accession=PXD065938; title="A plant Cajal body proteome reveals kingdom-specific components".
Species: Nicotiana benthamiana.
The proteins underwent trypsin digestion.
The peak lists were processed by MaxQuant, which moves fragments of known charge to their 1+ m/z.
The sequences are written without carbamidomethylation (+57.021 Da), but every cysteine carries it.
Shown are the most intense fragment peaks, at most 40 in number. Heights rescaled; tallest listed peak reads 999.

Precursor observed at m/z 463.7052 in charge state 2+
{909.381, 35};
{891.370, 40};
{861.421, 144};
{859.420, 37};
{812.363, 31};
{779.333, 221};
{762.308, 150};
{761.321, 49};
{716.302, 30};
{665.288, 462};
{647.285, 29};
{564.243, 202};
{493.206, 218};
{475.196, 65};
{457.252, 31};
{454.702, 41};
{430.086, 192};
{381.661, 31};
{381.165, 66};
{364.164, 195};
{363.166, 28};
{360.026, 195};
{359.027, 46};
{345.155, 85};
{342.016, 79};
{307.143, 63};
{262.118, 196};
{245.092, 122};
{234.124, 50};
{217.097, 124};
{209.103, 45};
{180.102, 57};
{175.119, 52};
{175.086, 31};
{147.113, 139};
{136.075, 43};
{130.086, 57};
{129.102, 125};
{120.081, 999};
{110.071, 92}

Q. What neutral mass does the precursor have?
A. M = (m/z − 1.00728) × 2 = 925.396 Da.

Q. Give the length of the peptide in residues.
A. 8 residues.

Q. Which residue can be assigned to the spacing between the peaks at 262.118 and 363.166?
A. Observed difference: 101.048. Matching residue: threonine (T). Residue mass: 101.048.

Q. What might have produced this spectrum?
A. {"FNTAEGCK": "firm"}

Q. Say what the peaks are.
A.
120.08,F immonium
129.10,y1-H2O
130.09,y1-NH3
147.11,y1
234.12,a2
245.09,b2-NH3
262.12,b2
307.14,y2
345.16,b3-H2O
363.17,b3
364.16,y3
381.17,y7-H2O^2
381.66,y7-NH3^2
454.70,p-H2O^2
475.20,y4-H2O
493.21,y4
564.24,y5
647.29,y6-H2O
665.29,y6
761.32,y7-H2O
762.31,y7-NH3
779.33,y7

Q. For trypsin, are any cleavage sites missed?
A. None.

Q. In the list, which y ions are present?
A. y1, y2, y3, y4, y5, y6 and y7.